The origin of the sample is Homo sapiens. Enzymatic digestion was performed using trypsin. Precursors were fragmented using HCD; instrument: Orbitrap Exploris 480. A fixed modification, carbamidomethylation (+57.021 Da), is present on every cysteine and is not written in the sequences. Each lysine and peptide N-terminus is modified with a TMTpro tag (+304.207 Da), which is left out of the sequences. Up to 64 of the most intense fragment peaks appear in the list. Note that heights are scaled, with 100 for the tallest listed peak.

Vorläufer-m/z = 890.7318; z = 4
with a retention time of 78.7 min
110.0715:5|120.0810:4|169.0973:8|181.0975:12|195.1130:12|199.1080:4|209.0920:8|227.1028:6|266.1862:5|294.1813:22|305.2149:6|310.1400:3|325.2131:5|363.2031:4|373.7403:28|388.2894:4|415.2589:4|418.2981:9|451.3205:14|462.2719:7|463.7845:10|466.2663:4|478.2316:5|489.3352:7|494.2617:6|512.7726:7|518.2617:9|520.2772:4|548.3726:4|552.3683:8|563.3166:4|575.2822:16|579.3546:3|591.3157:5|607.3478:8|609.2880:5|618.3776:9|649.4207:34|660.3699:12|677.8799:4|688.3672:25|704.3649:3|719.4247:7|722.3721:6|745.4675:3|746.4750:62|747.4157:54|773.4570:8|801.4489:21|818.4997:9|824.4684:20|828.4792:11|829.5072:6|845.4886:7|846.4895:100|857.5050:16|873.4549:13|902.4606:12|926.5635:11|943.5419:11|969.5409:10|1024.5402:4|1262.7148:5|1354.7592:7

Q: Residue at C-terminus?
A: K = lysine.

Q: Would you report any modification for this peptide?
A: Yes, this peptide has phosphorylation on T24.

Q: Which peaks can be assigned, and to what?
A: 846.4895: b5 | 746.4750: y4 | 747.4157: b4 | 649.4207: y3 | 373.7403: y4²⁺ | 294.1813: internal VPP | 824.4684: y13-H3PO4²⁺ | 575.2822: internal PPPPEG | 451.3205: y1 | 873.4549: y13²⁺ | 181.0975: internal TP-H2O | 195.1130: internal PP | 943.5419: b6 | 926.5635: y6-H3PO4 | 828.4792: b5-H2O | 463.7845: y6-H3PO4²⁺ | 518.2617: internal PPPPE | 818.4997: a5 | 618.3776: b3 | 418.2981: b1 | 209.0920: internal PE-H2O | 607.3478: internal PPEGLI | 552.3683: y2 | 169.0973: internal PA | 489.3352: b2 | 462.2719: internal PAPPV | 719.4247: a4 | 512.7726: y6²⁺ | 1354.7592: y10-H3PO4 | 494.2617: internal PPEGL | 305.2149: tag ion | 829.5072: y5-H3PO4 | 227.1028: internal PE | 591.3157: internal PPPEGL | 478.2316: internal PPPEG | 325.2131: y3²⁺ | 199.1080: internal TP | 677.8799: y10-H3PO4²⁺ | 1024.5402: y6 | 520.2772: internal PPVPE | 415.2589: y5-H3PO4²⁺ | 363.2031: internal PAPP

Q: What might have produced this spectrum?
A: LAEEVPPPPEGLIPAPPVPETTPT[Phospho]PPTK
ID confidence: firm, 99%
Could also be: n/a

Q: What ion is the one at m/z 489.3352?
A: The ion b2 gives the peak at m/z 489.3352; it corresponds to the first 2 residues (LA), charge 1+.

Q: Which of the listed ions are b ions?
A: b1, b2, b3, b4, b5 and b6.

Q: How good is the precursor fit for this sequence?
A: Calc. m/z 890.7354, error -4.0 ppm.